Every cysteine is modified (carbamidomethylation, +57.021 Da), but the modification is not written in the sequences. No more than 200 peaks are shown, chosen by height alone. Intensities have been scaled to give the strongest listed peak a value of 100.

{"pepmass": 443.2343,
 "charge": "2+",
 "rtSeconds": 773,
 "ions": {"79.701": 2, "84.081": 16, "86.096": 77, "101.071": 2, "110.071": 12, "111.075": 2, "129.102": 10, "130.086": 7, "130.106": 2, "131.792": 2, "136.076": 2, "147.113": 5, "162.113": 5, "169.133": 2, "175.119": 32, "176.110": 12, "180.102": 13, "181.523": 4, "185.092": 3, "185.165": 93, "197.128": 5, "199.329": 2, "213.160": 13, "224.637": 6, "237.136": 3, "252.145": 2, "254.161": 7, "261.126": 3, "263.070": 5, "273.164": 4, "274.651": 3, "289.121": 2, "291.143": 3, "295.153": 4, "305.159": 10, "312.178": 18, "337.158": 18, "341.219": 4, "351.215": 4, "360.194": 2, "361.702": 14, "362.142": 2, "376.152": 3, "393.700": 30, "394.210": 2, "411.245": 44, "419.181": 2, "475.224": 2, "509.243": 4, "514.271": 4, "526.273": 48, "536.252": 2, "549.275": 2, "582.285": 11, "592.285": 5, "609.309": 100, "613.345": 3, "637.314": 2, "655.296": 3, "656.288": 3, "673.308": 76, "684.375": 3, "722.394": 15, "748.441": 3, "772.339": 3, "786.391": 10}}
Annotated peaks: 175.12 -> y1 +R; 312.18 -> y2 +H; 411.25 -> y3 +V; 526.27 -> y4 +D; 673.31 -> y5 +M[Oxidation]; 337.16 -> y5++; 786.39 -> y6 +I; 393.70 -> y6++; 213.16 -> b2 +VI; 360.19 -> b3 +M[Oxidation]; 475.22 -> b4 +D; 295.15 -> y2-NH3; 509.24 -> y4-NH3; 609.31 -> y5-CH4SO; 655.30 -> y5-H2O; 656.29 -> y5-NH3; 305.16 -> y5-CH4SO++; 722.39 -> y6-CH4SO; 361.70 -> y6-CH4SO++; 185.17 -> a2; 237.14 -> int VH; 261.13 -> int IM[Oxidation]; 263.07 -> int M[Oxidation]D; 376.15 -> int IM[Oxidation]D; 86.10 -> imm(L/I); 110.07 -> imm(H); 111.08 -> imm(H) M+1
Best match: VIM[Oxidation]DVHR
Confidence in the match: 99%
Formula: C37H64N12O11S | Calculated mass: 884.4538 Da | Precursor mass error: +0.3 ppm | Residues the ladder does not order: none

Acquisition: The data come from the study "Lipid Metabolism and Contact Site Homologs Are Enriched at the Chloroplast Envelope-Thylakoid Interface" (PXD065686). Sample origin: Lathyrus oleraceus. Recorded for this sample: material: chloroplast membrane fraction; extract: sucrose gradient membrane fraction, in-gel tryptic digest. Digested with trypsin. Source instrument: Orbitrap Eclipse.